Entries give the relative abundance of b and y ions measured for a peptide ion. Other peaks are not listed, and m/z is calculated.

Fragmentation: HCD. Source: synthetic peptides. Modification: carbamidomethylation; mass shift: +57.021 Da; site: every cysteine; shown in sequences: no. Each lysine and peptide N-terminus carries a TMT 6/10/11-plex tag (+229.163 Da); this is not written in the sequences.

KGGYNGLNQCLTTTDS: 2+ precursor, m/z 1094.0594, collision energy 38
695.896   100 b(9)++, 631.867   96 b(8)++, 775.911   60 b(10)++, 587.428   34 b(1)+, 1262.726   28 b(8)+, 978.577   26 b(5)+, 1035.599   25 b(6)+, 1148.683   23 b(7)+
832.453   17 b(11)++, 864.534   14 b(4)+, 701.471   11 b(3)+, 1390.784   10 b(9)+, 644.450   9 b(2)+, 882.977   8 b(12)++, 221.077   7 y(2)+, 322.124   7 y(3)+
423.172   3 y(4)+, 524.220   3 y(5)+, 1550.815   3 b(10)+

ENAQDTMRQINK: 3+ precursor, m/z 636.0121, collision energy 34
560.329   100 y(7)++, 787.378   33 b(5)+, 490.319   22 y(2)+, 588.287   11 b(8)++, 603.403   11 y(3)+, 774.412   11 y(11)++

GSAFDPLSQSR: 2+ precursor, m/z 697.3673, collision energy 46
687.378   100 y(6)+, 707.356   98 b(5)+, 445.261   52 b(3)+, 175.119   48 y(1)+, 374.224   35 b(2)+, 592.329   27 b(4)+, 287.192   18 b(1)+, 262.151   15 y(2)+
477.242   8 y(4)+, 390.210   7 y(3)+, 804.409   4 b(6)+, 590.326   3 y(5)+, 917.493   2 b(7)+

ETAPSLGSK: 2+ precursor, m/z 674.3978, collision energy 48
359.213   100 b(1)+, 460.260   97 b(2)+, 531.298   44 b(3)+, 520.329   37 y(3)+, 817.498   34 y(6)+, 376.276   30 y(1)+, 463.308   18 y(2)+, 633.413   17 y(4)+
715.382   16 b(5)+, 720.445   13 y(5)+, 888.535   6 y(7)+, 628.350   4 b(4)+, 828.466   3 b(6)+, 885.488   2 b(7)+

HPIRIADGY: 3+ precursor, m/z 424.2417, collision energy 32
516.811   100 b(7)++, 367.229   91 b(1)+, 182.081   56 y(1)+, 545.322   52 b(8)++, 184.118   14 b(1)++, 239.103   14 y(2)+, 694.352   12 y(6)+, 904.489   9 y(8)+
423.779   6 b(5)++, 459.298   6 b(6)++, 807.436   6 y(7)+, 577.366   4 b(3)+, 452.748   3 y(8)++

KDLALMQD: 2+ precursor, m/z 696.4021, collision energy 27
629.883   100 b(7)++, 565.854   79 b(6)++, 500.334   71 b(5)++, 443.792   36 b(4)++, 262.103   22 y(2)+, 393.144   12 y(3)+, 999.660   12 b(5)+, 702.455   11 b(2)+
1130.701   10 b(6)+, 886.576   9 b(4)+, 690.349   5 y(6)+, 587.428   4 b(1)+, 506.228   3 y(4)+, 815.539   3 b(3)+

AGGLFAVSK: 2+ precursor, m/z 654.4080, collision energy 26
463.308   100 y(2)+, 780.482   89 y(5)+, 845.508   86 b(7)+, 633.413   78 y(4)+, 528.334   69 b(4)+, 675.403   69 b(5)+, 1007.609   67 y(8)+, 301.207   62 b(1)+
746.440   58 b(6)+, 562.376   54 y(3)+, 376.276   38 y(1)+, 950.587   35 y(7)+, 932.540   26 b(8)+, 415.250   25 b(3)+, 358.229   21 b(2)+, 893.566   12 y(6)+

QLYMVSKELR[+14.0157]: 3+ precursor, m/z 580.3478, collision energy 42
189.135   100 y(1)+, 302.219   73 y(2)+, 358.229   69 b(1)+, 471.313   51 b(2)+, 634.376   42 b(3)+, 765.417   22 b(4)+, 719.412   13 b(8)++, 691.407   10 y(9)++
634.865   8 y(8)++, 864.485   8 b(5)+, 654.891   7 b(7)++, 1105.660   7 y(7)+, 875.551   6 y(5)+, 487.813   5 y(6)++, 553.334   4 y(7)++, 974.620   4 y(6)+
1268.723   4 y(8)+, 438.279   3 y(5)++, 775.954   3 b(9)++, 1381.807   3 y(9)+, 431.261   2 y(3)+, 788.519   2 y(4)+